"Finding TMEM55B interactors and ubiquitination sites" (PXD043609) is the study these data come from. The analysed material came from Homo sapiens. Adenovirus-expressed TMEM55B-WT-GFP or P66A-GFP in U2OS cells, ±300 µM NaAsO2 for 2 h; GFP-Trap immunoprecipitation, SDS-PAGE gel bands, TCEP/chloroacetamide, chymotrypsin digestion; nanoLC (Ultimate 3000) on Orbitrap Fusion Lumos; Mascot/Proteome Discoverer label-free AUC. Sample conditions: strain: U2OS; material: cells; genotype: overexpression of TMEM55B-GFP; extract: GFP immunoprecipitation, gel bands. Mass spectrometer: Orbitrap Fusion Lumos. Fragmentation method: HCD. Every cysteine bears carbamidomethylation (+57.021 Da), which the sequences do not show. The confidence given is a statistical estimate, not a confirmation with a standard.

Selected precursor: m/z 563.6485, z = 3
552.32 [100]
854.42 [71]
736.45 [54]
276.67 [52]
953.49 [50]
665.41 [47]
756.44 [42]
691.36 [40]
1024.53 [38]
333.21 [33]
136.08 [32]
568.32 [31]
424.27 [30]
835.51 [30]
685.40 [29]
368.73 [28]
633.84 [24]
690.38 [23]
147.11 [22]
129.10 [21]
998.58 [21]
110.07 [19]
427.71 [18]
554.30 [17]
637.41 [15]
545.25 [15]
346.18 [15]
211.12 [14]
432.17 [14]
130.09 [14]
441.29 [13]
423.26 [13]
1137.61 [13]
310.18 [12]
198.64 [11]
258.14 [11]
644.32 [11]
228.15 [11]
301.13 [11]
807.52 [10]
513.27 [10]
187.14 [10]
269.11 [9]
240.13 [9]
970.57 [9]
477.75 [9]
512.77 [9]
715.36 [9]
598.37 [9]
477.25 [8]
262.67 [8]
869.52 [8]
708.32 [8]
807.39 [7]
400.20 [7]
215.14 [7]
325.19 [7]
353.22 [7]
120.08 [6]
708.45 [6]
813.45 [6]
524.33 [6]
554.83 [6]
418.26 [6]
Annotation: y1 +K (147.11); y2 +Y (310.18); y3 +L (423.26); y4 +M (554.30); y5 +H (691.36); y5++ (346.18); y6 +Y (854.42); y6++ (427.71); y7 +V (953.49); y7++ (477.25); y8 +A (1024.53); y8++ (512.77); y9 +I (1137.61); b2 +AR (228.15); b4 +PV (424.27); b5 +Q (552.32); b5++ (276.67); b6 +I (665.41); b6++ (333.21); b7 +A (736.45); b7++ (368.73); b8 +V (835.51); b8++ (418.26); b9 +Y (998.58); b10++ +H (568.32); b11++ +M (633.84); b12++ +L (690.38); y1-H2O (129.10); y1-NH3 (130.09); b2-NH3 (211.12); a5 (524.33); a6 (637.41); a7 (708.45); a8 (807.52); internal HM (269.11); internal YH (301.13); internal PVQ (325.19); internal VYH (400.20); internal YHM (432.17); internal YHML (545.25); imm(H) (110.07); imm(Y) (136.08); y7++ 13C (477.75); y8++ 13C (513.27)
Candidate: ARPVQIAVYHMLYK
Match probability: 0.99
Alternatives: n/a
Modifications: none; Bond coverage: 11 of 13; Protein match: E3 ubiquitin-protein ligase listerin (LTN1, O94822); Neutral mass: 1687.924 Da; Order taken from the database: A1-R2, P3-V4